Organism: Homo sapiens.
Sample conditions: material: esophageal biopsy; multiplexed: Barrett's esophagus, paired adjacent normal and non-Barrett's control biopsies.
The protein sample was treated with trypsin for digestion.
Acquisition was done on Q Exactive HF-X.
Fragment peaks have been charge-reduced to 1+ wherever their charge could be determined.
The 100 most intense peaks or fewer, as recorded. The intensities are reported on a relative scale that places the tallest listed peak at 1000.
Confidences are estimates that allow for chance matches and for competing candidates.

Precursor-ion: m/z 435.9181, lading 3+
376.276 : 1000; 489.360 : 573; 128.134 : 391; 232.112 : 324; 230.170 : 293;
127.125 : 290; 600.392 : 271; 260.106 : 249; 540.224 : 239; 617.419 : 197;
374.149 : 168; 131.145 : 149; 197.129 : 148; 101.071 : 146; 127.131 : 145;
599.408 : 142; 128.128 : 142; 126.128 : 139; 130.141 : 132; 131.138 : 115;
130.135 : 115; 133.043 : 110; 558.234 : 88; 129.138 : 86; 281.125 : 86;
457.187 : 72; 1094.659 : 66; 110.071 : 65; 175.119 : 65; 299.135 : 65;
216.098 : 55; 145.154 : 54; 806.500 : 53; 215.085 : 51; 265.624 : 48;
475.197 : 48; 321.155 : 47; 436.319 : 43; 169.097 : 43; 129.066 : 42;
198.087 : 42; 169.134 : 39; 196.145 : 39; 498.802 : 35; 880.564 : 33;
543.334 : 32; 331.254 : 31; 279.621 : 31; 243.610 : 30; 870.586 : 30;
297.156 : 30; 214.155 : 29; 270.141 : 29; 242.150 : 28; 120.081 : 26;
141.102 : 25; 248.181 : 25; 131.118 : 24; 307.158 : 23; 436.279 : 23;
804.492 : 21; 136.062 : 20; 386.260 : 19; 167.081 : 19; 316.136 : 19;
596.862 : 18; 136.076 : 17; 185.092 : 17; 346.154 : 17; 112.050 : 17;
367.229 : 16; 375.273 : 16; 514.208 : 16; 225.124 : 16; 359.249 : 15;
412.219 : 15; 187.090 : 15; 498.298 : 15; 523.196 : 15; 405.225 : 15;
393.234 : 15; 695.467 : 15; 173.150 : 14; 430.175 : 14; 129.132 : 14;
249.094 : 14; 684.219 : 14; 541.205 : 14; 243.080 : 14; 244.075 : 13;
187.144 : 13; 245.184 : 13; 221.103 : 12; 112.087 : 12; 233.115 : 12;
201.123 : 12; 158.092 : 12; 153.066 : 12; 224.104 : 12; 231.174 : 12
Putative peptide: C[+57.0215]VNTTLQIK[+229.1629], probability 99%
Theoretical neutral mass: 1304.7325 Da
Intensity explained: 72%
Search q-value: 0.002
Protein match: Adenylyl cyclase-associated protein 1 (CAP1, Q01518)
Residues: 356-364
Observed mass: 1304.732 Da
Explained peaks: 376.276 = y1 | 489.360 = y2 | 128.134 = tag reporter | 232.112 = a2 | 230.170 = whole tag | 127.125 = tag reporter | 600.392 = y3-NH3 | 260.106 = b2 | 617.419 = y3 | 374.149 = b3 | 131.145 = tag reporter | 101.071 = immonium Q | 127.131 = tag reporter | 599.408 = y3-H2O | 128.128 = tag reporter | 126.128 = tag reporter | 130.141 = tag reporter | 131.138 = tag reporter | 130.135 = tag reporter | 133.043 = a1 | 558.234 = b5-H2O | 129.138 = tag reporter | 457.187 = b4-H2O | 216.098 = internal NT | 475.197 = b4 | 198.087 = internal NT-H2O | 214.155 = internal LQ-CO | 242.150 = internal LQ | 346.154 = a3 | 359.249 = y1-NH3 | 129.132 = tag reporter | 245.184 = y2(2+) | 233.115 = a2 M+1 | 231.174 = whole tag M+1